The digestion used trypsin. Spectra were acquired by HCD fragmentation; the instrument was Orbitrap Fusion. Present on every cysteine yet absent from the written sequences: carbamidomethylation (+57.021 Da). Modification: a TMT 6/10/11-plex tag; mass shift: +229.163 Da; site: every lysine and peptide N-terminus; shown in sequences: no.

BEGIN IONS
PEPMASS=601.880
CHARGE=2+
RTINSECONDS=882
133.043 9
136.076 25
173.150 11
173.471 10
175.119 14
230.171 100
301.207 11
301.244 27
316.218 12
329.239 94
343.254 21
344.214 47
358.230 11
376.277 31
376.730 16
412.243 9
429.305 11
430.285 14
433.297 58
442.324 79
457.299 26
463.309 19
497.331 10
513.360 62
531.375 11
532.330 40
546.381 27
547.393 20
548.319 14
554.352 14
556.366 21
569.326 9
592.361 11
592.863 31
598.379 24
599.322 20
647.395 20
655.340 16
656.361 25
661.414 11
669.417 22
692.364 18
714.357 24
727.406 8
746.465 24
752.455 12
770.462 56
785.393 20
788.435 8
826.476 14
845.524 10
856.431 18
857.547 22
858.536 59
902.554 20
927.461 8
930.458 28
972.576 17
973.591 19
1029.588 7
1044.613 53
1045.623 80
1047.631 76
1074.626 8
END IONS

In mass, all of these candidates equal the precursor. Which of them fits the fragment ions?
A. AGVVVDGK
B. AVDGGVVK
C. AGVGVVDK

A

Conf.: 0.99
Peak labels:
m/z 230.171: cleaved tag
m/z 301.207: b1
m/z 358.230: b2
m/z 376.277: y1
m/z 429.305: a3
m/z 433.297: y2
m/z 457.299: b3
m/z 556.366: b4
m/z 647.395: y4
m/z 746.465: y5
m/z 752.455: b6-H2O
m/z 770.462: b6
m/z 845.524: y6
m/z 902.554: y7